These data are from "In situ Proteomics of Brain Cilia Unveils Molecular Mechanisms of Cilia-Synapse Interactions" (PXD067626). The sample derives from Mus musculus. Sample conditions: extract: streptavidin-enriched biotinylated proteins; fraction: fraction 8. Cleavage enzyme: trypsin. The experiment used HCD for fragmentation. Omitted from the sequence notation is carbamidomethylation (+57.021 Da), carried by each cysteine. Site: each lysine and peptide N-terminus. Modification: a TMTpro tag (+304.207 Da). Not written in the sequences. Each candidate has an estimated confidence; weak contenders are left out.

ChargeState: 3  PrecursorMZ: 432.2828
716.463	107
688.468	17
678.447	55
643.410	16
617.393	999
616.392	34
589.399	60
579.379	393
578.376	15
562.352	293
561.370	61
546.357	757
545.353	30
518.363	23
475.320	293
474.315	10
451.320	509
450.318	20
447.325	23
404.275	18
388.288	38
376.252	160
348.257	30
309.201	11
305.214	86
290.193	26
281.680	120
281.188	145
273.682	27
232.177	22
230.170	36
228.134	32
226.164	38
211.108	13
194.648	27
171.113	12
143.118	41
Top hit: GLAAVQK (prob. 60%); alternatively AVAAVQK (prob. 10%)
More than one peptide fits the precursor and some of the fragments.
Neutral mass: 1293.827 Da
What each peak is under the best match:
617.393,b4+
546.357,b3+
451.320,y1+
579.379,y2+
562.352,y2-NH3+
475.320,b2+
281.680,y2-NH3++
716.463,b5+
305.214,cleaved tag
561.370,y2-H2O+
589.399,a4+
678.447,y3+
143.118,int AV-CO
226.164,y1++
228.134,int VQ
290.193,y2++
447.325,a2+
518.363,a3+
688.468,a5+
171.113,int AV